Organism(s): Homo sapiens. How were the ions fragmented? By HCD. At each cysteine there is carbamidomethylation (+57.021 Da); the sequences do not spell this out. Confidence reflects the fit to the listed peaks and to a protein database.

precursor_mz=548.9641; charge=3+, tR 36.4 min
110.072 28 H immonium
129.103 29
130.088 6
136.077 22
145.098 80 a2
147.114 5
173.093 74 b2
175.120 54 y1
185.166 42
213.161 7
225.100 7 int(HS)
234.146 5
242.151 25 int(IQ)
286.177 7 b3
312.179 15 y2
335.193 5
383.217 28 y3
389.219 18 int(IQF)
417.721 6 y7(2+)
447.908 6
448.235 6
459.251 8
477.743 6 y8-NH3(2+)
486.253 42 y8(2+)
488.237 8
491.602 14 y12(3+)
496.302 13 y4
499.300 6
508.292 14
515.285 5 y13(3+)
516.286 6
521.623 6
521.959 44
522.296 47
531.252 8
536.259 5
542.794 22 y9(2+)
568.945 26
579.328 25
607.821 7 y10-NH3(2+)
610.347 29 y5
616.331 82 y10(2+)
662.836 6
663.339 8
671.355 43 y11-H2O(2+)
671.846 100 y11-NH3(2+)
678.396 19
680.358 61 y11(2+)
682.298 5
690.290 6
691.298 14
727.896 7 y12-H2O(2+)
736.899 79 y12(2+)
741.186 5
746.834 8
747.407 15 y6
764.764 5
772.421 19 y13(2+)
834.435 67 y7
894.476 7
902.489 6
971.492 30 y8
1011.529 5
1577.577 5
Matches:
1) TAIQFLHSHNIAHR | confident
Formula: C73H113N25O19
Precursor mass error: +3.7 ppm
Matched intensity: 69%
Backbone bonds with an ion: 13 of 13
Protein's organism: Homo sapiens
Order taken from the database: none